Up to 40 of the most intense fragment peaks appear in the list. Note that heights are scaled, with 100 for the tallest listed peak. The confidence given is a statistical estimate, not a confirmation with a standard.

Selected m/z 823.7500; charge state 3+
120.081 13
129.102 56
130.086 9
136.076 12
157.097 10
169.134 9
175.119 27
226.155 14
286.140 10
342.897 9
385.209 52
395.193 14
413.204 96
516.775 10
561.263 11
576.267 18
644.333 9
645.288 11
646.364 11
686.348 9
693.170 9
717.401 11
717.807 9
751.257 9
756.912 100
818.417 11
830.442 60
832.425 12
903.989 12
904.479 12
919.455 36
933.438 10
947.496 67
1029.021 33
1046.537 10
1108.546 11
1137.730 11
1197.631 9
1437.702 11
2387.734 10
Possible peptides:
1) [Gln->pyro-Glu]-QSTLYSFFPKSPALSDANKASAR - 0.99
Monoisotopic mass: 2468.2336 Da; Error: -2.2 ppm; Backbone bonds with an ion: 12 of 22; Taxon: Homo sapiens; Precursor neutral mass: 2468.228 Da
Peak identities:
120.081 13 F immonium
129.102 56 n/a
130.086 9 n/a
136.076 12 Y immonium
157.097 10 n/a
169.134 9 n/a
175.119 27 y1
226.155 14 PK internal
286.140 10 n/a
342.897 9 n/a
385.209 52 a4
395.193 14 b4-H2O
413.204 96 b4
516.775 10 y10++
561.263 11 n/a
576.267 18 b5
644.333 9 y13++
645.288 11 b6-H2O
646.364 11 y6
686.348 9 n/a
693.170 9 n/a
717.401 11 y7
717.807 9 n/a
751.257 9 n/a
756.912 100 y15++
818.417 11 n/a
830.442 60 y16++
832.425 12 y8
903.989 12 y17++
904.479 12 n/a
919.455 36 y9
933.438 10 n/a
947.496 67 y18++
1029.021 33 y19++
1046.537 10 n/a
1108.546 11 n/a
1137.730 11 n/a
1197.631 9 n/a
1437.702 11 b13
2387.734 10 n/a

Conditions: Sample: Homo sapiens. The digesting enzyme was trypsin. Fragmentation used: HCD.